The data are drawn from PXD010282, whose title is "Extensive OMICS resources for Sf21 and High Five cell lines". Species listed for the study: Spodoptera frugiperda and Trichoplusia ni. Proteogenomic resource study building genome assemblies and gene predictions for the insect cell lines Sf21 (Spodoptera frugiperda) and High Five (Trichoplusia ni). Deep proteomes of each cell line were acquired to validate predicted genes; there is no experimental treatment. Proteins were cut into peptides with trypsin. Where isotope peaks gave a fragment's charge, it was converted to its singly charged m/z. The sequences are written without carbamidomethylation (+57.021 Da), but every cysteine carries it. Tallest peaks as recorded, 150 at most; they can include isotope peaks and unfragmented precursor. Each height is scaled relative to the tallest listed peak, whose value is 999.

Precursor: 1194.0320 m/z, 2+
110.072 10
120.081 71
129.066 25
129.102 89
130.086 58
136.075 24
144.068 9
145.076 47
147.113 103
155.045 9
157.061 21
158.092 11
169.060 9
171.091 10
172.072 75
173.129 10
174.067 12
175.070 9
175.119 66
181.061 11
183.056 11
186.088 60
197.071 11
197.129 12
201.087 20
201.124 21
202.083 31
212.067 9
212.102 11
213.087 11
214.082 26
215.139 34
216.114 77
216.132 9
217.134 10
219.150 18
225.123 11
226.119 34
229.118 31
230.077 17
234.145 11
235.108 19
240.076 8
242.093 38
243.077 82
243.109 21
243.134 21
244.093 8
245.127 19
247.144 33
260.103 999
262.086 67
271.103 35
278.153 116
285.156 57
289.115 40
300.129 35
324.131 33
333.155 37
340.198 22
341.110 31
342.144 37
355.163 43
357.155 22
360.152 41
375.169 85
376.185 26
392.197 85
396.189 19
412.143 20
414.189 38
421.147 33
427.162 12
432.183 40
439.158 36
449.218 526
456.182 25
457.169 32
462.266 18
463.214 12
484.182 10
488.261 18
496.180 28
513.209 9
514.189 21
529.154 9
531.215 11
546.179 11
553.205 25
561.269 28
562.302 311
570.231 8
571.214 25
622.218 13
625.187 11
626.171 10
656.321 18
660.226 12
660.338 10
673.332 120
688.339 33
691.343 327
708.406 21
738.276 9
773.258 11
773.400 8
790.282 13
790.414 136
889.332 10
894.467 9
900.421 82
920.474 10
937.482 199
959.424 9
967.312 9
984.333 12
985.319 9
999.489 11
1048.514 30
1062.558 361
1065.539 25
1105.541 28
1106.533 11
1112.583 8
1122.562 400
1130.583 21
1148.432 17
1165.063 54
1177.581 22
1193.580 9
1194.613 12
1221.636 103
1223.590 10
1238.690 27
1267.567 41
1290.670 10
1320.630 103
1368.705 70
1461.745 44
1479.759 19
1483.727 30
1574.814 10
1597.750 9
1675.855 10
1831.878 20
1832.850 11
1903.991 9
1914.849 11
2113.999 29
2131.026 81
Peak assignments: 147.113: y1 +K, 278.153: y2 +M, 392.197: y3 +N, 449.218: y4 +G, 562.302: y5 +I, 691.343: y6 +E, 790.414: y7 +V, 937.482: y8 +F, 1065.539: y9 +Q, 1122.562: y10 +G, 1221.636: y11 +V, 1368.705: y12 +F, 1483.727: y13 +D, 900.421: y16(2+) +SDN, 289.115: b4, 360.152: b5 +A, 531.215: b7 +NG, 129.102: y1-H2O, 130.086: y1-NH3, 375.169: y3-NH3, 673.332: y6-H2O, 1048.514: y9-NH3, 1105.541: y10-NH3, 157.061: b2-H2O, 214.082: b3-H2O, 271.103: b4-H2O, 342.144: b5-H2O, 456.182: b6-H2O, 457.169: b6-NH3, 513.209: b7-H2O, 514.189: b7-NH3, 570.231: b8-H2O, 571.214: b8-NH3, 1148.432: b13-H2O, 129.066: internal GA, 158.092: internal AN-CO, 172.072: internal NG, 186.088: internal AN, 201.124: internal VE-CO, 202.083: internal SGG, 215.139: internal EI-CO, 219.150: internal FV-CO, 225.123: internal EI-H2O, 229.118: internal VE, 230.077: internal DN, 243.109: internal GAN, 243.134: internal EI, 247.144: internal FV, 285.156: internal VGQ, 300.129: internal GGAN, 333.155: internal GQF, 376.185: internal FVE, 120.081: imm. F
Suggested sequence: SSGGANGGSDNDFVGQFVEIGNMK [confident]
Mods: none
Theoretical neutral mass: 2386.0496 Da
Precursor error: -0.0 ppm
Bonds covered: 17 of 23
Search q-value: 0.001
Neutral mass: 2386.049 Da
Order not shown by the fragments: S1-G4, N6-G7, S9-N11